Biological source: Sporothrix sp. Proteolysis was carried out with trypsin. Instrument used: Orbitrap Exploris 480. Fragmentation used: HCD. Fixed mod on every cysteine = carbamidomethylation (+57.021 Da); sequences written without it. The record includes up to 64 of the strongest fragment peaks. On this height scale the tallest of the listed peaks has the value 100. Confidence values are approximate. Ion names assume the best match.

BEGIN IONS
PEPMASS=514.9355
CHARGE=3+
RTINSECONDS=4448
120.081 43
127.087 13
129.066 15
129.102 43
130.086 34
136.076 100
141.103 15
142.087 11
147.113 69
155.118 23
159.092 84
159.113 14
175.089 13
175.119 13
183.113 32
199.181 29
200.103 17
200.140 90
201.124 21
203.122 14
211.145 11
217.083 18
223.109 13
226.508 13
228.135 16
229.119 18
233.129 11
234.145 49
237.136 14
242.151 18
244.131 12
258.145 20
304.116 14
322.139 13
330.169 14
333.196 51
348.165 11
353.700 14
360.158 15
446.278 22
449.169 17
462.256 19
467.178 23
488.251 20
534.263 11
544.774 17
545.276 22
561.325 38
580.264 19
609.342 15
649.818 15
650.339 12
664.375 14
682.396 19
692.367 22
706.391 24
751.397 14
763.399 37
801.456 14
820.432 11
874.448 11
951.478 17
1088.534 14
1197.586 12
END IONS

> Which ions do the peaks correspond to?
147.113 -> y1 | 333.196 -> y2 | 446.278 -> y3 | 609.342 -> y4 | 706.391 -> y5 | 353.700 -> y5^2+ | 820.432 -> y6 | 951.478 -> y7 | 1088.534 -> y8 | 544.774 -> y8^2+ | 228.135 -> b2 | 129.102 -> y1-18 | 130.086 -> y1-17 | 649.818 -> y10-17^2+ | 200.140 -> a2 | 488.251 -> internal-NPYL | 136.076 -> imm. Y | 159.092 -> imm. W | 545.276 -> y8^2+ isotope

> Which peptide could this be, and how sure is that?
NLQVHMNPYLWK
Reliability: firm

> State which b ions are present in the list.
b2.